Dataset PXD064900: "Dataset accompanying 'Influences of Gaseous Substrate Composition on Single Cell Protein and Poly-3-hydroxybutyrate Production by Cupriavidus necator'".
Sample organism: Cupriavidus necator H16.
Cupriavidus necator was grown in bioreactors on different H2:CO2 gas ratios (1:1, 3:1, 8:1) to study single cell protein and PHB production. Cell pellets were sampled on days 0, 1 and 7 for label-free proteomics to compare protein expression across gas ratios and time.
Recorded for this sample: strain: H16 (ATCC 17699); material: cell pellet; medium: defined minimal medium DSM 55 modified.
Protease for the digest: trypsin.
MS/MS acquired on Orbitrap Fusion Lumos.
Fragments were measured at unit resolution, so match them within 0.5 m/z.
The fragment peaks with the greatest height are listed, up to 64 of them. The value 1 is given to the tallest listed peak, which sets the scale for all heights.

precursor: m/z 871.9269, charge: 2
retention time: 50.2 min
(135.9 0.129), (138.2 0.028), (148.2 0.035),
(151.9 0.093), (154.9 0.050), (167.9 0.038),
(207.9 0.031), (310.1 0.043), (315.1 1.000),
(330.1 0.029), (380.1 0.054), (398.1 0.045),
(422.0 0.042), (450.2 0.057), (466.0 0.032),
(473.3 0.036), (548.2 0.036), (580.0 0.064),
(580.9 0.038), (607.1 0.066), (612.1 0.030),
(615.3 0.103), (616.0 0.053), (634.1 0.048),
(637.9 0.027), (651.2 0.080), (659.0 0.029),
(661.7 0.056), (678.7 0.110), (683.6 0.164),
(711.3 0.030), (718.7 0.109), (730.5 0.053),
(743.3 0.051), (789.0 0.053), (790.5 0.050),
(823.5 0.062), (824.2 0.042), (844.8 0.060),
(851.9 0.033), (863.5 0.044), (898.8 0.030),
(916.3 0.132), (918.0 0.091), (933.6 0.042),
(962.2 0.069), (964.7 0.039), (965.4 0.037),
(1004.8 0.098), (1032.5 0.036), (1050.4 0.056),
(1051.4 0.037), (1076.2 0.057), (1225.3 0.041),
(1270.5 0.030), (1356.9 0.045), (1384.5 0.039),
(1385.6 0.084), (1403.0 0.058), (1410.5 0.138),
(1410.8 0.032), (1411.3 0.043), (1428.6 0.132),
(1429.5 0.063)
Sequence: HTAPGAAPAADAPAAGTPAQ [90%]
Modified residues: none
Formula: C74H115N23O26
Theoretical neutral mass: 1741.8384 Da
Error: +0.5 ppm
Matched intensity: 34%
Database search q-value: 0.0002
Protein: Oligoribonuclease (orn, Q0K883)
Residues: 189-208
Organism: Cupriavidus necator
Interpreted peaks:
  310.1 b3
  315.1 y3
  398.1 y4-H2O
  473.3 y5
  615.3 y7
  1270.5 b15
  1410.5 b17-H2O
  1428.6 b17
  1429.5 b17 isotope